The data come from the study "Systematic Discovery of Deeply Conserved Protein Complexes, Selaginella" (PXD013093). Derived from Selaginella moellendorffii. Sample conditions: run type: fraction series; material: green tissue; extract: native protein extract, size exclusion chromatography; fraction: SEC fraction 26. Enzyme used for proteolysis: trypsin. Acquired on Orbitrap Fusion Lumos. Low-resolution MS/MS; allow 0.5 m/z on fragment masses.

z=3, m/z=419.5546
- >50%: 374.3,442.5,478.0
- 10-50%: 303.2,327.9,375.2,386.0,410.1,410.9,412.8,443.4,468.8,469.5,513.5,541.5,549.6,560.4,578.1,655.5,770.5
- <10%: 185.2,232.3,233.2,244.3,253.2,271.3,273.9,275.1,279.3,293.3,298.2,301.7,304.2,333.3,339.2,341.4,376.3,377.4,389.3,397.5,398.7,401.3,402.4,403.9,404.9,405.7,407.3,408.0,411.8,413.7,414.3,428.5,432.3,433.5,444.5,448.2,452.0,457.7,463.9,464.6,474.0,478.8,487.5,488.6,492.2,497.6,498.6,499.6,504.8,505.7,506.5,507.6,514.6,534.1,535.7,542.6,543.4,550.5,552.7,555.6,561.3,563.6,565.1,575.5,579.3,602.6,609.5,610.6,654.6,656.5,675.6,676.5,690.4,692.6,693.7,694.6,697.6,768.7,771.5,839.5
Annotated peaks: 232.3 (y2), 303.2 (y3), 374.3 (y4), 487.5 (y5), 770.5 (b7), 386.0 (b7++), 442.5 (b8++), 478.0 (b9++), 513.5 (b10++), 468.8 (b9-H2O++), 655.5 (b6 or y7-H2O), 375.2 (y4 iso1), 771.5 (b7 iso1)
Possible peptides:
#1 WRPSGADLAAGR: 0.99
Mods: none | Elemental formula: C54H85N19O16 | Theoretical neutral mass: 1255.6422 Da | Intensity explained: 45% | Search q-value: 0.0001 | Observed mass: 1255.642 Da | Order not shown by the fragments: W1-D7, G11-R12